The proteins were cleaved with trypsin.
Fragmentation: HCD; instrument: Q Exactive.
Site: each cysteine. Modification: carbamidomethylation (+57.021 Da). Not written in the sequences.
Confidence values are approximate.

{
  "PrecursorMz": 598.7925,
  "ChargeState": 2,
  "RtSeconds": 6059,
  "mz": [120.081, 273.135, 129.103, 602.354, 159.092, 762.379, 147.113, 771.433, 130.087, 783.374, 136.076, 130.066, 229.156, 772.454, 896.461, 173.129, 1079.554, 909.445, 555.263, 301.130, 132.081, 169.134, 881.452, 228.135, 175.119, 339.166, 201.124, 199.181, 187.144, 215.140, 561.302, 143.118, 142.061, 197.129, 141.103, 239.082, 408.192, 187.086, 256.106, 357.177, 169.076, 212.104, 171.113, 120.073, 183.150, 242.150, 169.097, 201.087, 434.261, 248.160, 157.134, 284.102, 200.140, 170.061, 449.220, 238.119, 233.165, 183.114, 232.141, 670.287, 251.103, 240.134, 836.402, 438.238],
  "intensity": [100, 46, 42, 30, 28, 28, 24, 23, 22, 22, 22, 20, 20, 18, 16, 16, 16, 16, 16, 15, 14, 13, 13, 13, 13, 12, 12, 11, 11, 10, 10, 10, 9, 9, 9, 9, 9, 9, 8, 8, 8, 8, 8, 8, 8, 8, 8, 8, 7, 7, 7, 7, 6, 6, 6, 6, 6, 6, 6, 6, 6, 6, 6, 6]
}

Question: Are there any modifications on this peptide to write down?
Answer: The answer is no.

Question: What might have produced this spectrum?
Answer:
#1 NWILDFCTK [very high]

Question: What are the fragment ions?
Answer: 120.081 [immonium F], 129.103 [y1-H2O+], 130.087 [y1-NH3+], 147.113 [y1+], 159.092 [immonium W], 248.160 [y2+], 273.135 [a2+], 284.102 [b2-NH3+], 301.130 [b2+], 408.192 [y3+], 555.263 [y4+], 670.287 [y5+], 783.374 [y6+], 896.461 [y7+]

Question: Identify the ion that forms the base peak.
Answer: m/z 120.081 corresponds to immonium F, i.e. the immonium ion of phenylalanine.

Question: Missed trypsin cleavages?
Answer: There are none.